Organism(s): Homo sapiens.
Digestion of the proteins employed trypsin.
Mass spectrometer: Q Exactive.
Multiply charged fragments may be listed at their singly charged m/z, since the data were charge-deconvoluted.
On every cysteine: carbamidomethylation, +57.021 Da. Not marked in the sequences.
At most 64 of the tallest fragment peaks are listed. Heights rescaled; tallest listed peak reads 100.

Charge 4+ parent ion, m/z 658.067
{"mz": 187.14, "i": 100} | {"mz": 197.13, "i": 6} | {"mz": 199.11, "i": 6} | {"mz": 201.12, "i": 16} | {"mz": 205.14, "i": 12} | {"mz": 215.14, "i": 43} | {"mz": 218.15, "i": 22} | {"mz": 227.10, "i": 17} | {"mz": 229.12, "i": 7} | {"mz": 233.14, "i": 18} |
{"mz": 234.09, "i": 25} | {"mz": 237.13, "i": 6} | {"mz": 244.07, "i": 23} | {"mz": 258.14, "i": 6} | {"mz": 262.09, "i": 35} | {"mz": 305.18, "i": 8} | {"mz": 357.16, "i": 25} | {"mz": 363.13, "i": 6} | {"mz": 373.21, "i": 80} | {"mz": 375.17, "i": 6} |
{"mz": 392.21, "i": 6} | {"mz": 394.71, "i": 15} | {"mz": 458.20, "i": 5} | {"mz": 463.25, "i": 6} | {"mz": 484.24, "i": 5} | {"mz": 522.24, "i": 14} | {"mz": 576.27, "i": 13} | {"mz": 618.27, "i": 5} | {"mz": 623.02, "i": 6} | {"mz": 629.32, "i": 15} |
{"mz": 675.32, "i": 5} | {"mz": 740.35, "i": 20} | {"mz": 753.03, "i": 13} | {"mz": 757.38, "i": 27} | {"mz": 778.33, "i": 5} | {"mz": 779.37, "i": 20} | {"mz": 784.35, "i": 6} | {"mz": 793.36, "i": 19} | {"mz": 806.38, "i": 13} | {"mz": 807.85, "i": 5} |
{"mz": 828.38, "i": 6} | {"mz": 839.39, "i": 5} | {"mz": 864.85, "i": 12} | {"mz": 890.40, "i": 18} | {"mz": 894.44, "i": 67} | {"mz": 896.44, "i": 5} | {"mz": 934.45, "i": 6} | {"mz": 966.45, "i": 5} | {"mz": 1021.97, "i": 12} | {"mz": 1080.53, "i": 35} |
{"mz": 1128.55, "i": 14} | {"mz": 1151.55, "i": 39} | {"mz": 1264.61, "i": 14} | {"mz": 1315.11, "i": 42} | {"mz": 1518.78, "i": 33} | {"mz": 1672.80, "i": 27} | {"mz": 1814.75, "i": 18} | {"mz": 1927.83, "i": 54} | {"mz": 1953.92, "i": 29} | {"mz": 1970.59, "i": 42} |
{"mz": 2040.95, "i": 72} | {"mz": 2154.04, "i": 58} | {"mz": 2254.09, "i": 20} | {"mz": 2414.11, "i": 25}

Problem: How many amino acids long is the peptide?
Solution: 23 residues in total.

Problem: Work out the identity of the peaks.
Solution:
- 373.21: y3
- 629.32: y5
- 757.38: y6
- 894.44: y7
- 1080.53: y8
- 1151.55: y9
- 576.27: y9(2+)
- 1672.80: y14
- 1953.92: y17
- 2040.95: y18
- 2154.04: y19
- 839.39: y22(3+)
- 215.14: b2
- 375.17: b3
- 828.38: b22(3+)
- 258.14: y2-H2O
- 484.24: y4-NH3
- 740.35: y6-NH3
- 896.44: y15-H2O(2+)
- 197.13: b2-H2O
- 357.16: b3-H2O
- 458.20: b4-H2O
- 187.14: a2
- 199.11: internal PE-CO
- 201.12: internal LS
- 227.10: internal PE
- 234.09: internal TC-CO
- 244.07: internal TC-H2O
- 262.09: internal TC
- 363.13: internal TCT
- 522.24: internal HQQQ

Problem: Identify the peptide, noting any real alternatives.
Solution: LTCTLSSGHSSYAIAWHQQQPEK
Probability correct: 99%
Next best: none found

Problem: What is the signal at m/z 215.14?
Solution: m/z 215.14 is assigned as b2, that is, the first 2 residues (LT), charge 1+.

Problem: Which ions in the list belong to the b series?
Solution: b2, b3 and b22.